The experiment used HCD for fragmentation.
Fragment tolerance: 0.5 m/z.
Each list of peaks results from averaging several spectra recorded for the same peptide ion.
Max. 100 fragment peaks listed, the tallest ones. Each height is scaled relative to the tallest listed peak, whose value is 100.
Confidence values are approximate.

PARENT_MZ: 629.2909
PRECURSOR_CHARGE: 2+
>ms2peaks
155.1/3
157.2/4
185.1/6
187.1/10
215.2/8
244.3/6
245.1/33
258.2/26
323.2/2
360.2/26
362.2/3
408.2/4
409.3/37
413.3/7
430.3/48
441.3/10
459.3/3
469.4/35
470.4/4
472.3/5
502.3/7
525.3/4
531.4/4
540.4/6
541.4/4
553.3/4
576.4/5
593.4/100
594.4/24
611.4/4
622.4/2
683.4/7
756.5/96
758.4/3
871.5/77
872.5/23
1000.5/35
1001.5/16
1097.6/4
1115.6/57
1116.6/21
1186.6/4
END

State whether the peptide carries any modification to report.
No, there is none to report.

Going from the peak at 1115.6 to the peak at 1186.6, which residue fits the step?
The gap is 71.0, which matches alanine (A), residue mass 71.0.

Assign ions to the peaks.
430.3 [y4], 593.4 [y5], 756.5 [y6], 871.5 [y7], 1000.5 [y8], 1115.6 [y9], 1186.6 [y10], 258.2 [b3], 502.3 [b5], 157.2 [y1-H2O], 215.2 [y2-NH3], 413.3 [y4-NH3], 576.4 [y5-NH3], 1097.6 [y9-H2O], 594.4 [y5 iso1], 872.5 [y7 iso1], 1001.5 [y8 iso1], 1116.6 [y9 iso1]

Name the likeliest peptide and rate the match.
* AADEDYYVVGR	0.99

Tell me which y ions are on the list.
y4, y5, y6, y7, y8, y9 and y10.

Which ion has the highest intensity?
The peak at m/z 593.4 belongs to y5, i.e. the last 5 residues (YVVGR), charge 1+.